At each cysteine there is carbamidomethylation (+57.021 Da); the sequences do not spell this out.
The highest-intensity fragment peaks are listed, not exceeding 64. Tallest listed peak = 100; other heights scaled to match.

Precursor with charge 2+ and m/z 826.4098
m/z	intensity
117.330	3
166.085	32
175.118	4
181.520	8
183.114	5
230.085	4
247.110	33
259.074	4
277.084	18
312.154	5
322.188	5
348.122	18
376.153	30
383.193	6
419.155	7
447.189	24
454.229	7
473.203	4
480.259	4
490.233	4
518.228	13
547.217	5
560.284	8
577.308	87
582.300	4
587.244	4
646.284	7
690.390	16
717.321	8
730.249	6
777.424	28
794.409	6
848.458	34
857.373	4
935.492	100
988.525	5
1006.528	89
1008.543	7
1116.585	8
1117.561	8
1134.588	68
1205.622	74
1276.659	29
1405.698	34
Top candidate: VM(ox)EAAQASASLPGTFR 99%
PTMs: oxidation on M2
Chemical formula: C70H114N20O24S
Calculated monoisotopic mass: 1650.8036 Da
Backbone bonds with an ion: 13 of 15
Ions assigned: 175.12 [y1], 322.19 [y2], 480.26 [y4], 577.31 [y5], 690.39 [y6], 777.42 [y7], 848.46 [y8], 935.49 [y9], 1006.53 [y10], 1134.59 [y11], 1205.62 [y12], 1276.66 [y13], 1405.70 [y14], 247.11 [b2], 376.15 [b3], 447.19 [b4], 518.23 [b5], 646.28 [b6], 717.32 [b7], 560.28 [y5-NH3], 988.53 [y10-H2O], 1116.59 [y11-H2O], 1117.56 [y11-NH3], 183.11 [b2-CH4SO], 312.15 [b3-CH4SO], 383.19 [b4-CH4SO], 454.23 [b5-CH4SO], 857.37 [b9-H2O], 490.23 [a5], 794.41 [prec-CH4SO 2+], 259.07 [int M(ox)E-H2O], 277.08 [int M(ox)E], 348.12 [int M(ox)EA], 419.16 [int M(ox)EAA]

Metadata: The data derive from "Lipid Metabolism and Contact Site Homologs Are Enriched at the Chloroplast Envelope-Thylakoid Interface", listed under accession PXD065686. The sample analysed here came from Lathyrus oleraceus. Conditions of this sample: material: chloroplast membrane fraction; extract: sucrose gradient membrane fraction, in-gel tryptic digest. The digestion used trypsin. Spectrometer: Orbitrap Eclipse.